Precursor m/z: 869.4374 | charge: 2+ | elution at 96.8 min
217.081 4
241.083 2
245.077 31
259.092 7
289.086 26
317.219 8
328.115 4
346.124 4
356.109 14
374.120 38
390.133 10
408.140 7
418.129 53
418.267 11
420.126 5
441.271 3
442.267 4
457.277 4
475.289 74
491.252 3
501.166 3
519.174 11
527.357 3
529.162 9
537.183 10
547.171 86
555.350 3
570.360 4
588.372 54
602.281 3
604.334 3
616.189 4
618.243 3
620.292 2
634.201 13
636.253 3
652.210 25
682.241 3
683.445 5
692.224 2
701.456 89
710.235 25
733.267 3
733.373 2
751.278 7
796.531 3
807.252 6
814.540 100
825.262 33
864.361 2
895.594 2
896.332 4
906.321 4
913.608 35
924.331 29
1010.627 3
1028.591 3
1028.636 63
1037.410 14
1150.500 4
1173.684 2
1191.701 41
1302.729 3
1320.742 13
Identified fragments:
mz,ion
317.219,y3+
418.267,y4+
475.289,y5+
588.372,y6+
701.456,y7+
814.540,y8+
913.608,y9+
1028.636,y10+
1191.701,y11+
1320.742,y12+
289.086,b2+
418.129,b3+
547.171,b4+
710.235,b5+
825.262,b6+
924.331,b7+
1037.410,b8+
1150.500,b9+
457.277,y5-H2O+
570.360,y6-H2O+
683.445,y7-H2O+
796.531,y8-H2O+
895.594,y9-H2O+
1010.627,y10-H2O+
1173.684,y11-H2O+
1302.729,y12-H2O+
529.162,b4-H2O+
692.224,b5-H2O+
807.252,b6-H2O+
906.321,b7-H2O+
390.133,a3+
519.174,a4+
682.241,a5+
896.332,a7+
217.081,internal-DE-CO
241.083,internal-EE-H2O
245.077,internal-DE
259.092,internal-EE
356.109,internal-DEE-H2O
374.120,internal-DEE
408.140,internal-EYD
441.271,internal-DVIL
491.252,internal-YDVI
537.183,internal-DEEY
Top candidate: (ac)-MDEEYDVILLGTGLK (0.99)
Error: +3.4 ppm; Backbone bonds with an ion: 11 of 14; Neutral mass: 1736.860 Da

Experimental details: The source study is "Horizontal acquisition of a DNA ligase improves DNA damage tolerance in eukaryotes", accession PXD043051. The biological source of the sample is Adineta vaga. Enzymatic digestion was performed using trypsin. Source instrument: timsTOF Pro.